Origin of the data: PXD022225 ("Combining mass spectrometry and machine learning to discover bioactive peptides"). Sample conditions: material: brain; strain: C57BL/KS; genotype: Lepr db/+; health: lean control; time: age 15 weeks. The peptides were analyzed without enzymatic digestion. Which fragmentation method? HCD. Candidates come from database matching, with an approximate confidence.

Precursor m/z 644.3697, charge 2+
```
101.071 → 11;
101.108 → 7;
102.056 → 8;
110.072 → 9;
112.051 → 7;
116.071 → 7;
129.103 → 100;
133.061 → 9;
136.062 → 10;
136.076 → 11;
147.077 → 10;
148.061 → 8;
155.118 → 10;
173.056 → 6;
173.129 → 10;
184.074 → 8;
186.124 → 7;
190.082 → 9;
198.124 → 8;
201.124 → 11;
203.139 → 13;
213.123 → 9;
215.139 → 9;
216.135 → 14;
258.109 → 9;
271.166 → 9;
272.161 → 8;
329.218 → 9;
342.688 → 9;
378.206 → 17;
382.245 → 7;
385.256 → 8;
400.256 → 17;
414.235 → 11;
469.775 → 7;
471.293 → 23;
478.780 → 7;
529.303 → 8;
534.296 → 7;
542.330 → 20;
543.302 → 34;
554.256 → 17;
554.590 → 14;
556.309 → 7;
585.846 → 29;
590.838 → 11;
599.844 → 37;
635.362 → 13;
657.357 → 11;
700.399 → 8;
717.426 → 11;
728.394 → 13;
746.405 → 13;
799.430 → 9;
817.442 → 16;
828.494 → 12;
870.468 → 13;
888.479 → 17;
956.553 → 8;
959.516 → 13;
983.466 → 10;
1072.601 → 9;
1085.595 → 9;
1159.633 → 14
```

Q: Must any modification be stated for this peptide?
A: None to report.

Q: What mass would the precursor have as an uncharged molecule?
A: Multiplying (m/z − 1.00728) by 2 gives a neutral mass of 1286.725 Da.

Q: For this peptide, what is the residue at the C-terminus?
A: Alanine, i.e. A.

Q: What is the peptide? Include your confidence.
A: {"KSLAAATGKQELA": "99%"}

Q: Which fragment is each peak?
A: 101.071 (imm(Q)), 101.108 (a1), 102.056 (imm(E)), 173.129 (int(SL-28)), 186.124 (int(GK)), 198.124 (b2-18), 201.124 (int(SL)), 203.139 (y2), 216.135 (b2), 258.109 (int(QE)), 272.161 (int(SLA)), 329.218 (b3), 382.245 (b4-18), 400.256 (b4), 469.775 (b10-18^2), 471.293 (b5), 478.780 (b10^2), 534.296 (b11-18^2), 542.330 (b6), 543.302 (b11^2), 590.838 (b12-18^2), 599.844 (b12^2), 635.362 (prec-18^2), 700.399 (b8), 728.394 (y7-18), 746.405 (y7), 799.430 (y8-18), 817.442 (y8), 828.494 (b9), 870.468 (y9-18), 888.479 (y9), 956.553 (b10), 959.516 (y10), 1072.601 (y11), 1085.595 (b11), 1159.633 (y12)

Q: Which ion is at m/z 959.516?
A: The annotation at m/z 959.516 is y10, which stands for the last 10 residues (AAATGKQELA), charge 1+.